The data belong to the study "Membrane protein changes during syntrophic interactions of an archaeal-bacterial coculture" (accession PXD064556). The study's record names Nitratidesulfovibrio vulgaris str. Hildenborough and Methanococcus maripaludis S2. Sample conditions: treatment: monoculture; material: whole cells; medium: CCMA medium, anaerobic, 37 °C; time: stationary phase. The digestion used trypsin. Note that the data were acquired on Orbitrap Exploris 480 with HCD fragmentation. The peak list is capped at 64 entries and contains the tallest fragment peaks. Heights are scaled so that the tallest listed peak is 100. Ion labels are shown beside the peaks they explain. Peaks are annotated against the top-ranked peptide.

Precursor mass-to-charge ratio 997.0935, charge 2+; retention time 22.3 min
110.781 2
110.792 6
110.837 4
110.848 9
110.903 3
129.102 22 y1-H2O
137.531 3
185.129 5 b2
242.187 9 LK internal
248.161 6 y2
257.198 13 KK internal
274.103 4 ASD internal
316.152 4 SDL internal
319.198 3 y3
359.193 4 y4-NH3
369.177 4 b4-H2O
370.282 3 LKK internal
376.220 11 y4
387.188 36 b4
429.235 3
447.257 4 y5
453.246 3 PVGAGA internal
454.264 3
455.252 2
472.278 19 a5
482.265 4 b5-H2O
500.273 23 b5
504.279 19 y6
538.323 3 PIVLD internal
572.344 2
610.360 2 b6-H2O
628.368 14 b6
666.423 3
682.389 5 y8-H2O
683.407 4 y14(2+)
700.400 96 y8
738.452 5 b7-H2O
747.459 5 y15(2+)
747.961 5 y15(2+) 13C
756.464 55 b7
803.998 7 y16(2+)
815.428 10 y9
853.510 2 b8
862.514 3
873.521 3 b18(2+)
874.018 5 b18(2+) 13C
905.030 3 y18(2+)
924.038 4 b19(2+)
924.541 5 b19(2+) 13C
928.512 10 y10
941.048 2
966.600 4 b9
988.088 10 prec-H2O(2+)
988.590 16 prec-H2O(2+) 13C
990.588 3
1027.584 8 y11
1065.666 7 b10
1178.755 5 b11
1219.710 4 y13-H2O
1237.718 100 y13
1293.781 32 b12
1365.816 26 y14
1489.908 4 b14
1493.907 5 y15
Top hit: IASDLKKPIVLDPVGAGATK
Certainty: 99%
Formula: C90H157N23O27 | Mass error: +5.3 ppm | Explained intensity: 93% | Backbone bonds with an ion: 16 of 19 | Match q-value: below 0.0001 | From protein: Hydroxyethylthiazole kinase (thiM, Q6LY53) | Position in protein: 81-100 | Neutral mass: 1992.172 Da | Order taken from the database: I1-A2, S3-D4, P13-V14